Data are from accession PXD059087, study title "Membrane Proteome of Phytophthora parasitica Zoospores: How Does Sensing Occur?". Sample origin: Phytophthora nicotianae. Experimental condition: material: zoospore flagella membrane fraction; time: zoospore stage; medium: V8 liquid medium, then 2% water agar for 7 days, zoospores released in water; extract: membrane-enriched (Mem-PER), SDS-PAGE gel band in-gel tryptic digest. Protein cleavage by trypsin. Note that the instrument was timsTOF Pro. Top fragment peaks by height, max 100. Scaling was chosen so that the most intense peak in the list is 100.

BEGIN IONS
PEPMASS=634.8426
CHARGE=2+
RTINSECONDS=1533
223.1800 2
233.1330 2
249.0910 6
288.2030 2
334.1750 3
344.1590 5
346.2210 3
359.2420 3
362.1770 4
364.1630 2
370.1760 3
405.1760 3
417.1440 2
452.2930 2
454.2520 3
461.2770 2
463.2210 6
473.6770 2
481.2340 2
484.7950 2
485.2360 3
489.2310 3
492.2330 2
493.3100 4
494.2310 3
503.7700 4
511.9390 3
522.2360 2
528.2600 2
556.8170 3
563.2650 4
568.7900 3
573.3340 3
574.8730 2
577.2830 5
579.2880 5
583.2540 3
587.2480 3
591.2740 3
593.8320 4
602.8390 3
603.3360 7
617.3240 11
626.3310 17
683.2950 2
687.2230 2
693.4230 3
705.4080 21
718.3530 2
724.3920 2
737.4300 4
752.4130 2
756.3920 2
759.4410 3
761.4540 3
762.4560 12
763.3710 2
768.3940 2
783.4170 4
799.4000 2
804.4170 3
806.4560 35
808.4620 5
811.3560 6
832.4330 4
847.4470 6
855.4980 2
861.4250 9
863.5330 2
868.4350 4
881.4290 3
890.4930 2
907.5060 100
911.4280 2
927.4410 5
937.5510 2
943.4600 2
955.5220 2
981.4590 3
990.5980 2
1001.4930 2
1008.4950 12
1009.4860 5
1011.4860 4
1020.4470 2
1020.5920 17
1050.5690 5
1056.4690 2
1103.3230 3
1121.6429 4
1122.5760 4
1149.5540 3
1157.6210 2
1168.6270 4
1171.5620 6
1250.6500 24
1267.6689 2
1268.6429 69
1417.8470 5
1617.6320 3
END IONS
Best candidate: M(+15.99)TITTAQFALR
Probability: 99%
Formula: C55H93N15O17S
Mass error: +8.8 ppm
Neutral mass: 1267.671 Da
Order not shown by the fragments: A6-Q7, L10-R11
Peak identities: 288.2030 [y2], 359.2420 [y3], 705.4080 [y6], 806.4560 [y7], 907.5060 [y8], 454.2520 [y8 2+], 1020.5920 [y9], 1121.6429 [y10], 249.0910 [b2], 362.1770 [b3], 463.2210 [b4], 763.3710 [b7], 890.4930 [y8-NH3], 344.1590 [b3-H2O], 334.1750 [a3], 602.8390 [precursor-CH4SO 2+], 626.3310 [precursor-NH3 2+]